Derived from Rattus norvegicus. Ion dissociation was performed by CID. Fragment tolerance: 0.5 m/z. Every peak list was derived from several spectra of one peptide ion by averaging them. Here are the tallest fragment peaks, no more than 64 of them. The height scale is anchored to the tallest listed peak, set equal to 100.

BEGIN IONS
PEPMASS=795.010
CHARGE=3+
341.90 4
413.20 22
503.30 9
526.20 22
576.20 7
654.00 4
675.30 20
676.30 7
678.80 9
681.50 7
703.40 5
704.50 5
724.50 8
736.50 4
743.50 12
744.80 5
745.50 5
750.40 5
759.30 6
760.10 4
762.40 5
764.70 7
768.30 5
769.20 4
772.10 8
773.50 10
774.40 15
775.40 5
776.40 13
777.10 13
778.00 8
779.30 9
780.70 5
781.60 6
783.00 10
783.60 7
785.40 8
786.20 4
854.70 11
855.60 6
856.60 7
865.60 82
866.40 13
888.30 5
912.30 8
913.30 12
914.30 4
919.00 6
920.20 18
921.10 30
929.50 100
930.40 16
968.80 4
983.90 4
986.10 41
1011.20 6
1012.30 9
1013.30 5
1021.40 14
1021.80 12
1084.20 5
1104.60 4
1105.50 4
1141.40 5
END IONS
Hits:
#1 Q(pyro)TEALQDEEDDHSQVEELER | 99%
Modifications: cyclisation to pyroglutamate on Q1
Elemental formula: C96H147N27O44
Calculated mass: 2382.0095 Da
Intensity explained: 49%
Bonds covered: 9 of 19
Peak assignments: 675.30 [y5], 774.40 [y6], 678.80 [y11++], 743.50 [y12++], 865.60 [y14++], 929.50 [y15++], 986.10 [y16++], 1021.40 [y17++], 413.20 [b4], 526.20 [b5], 854.70 [b15++], 983.90 [b17++], 676.30 [y5 13C], 775.40 [y6 13C]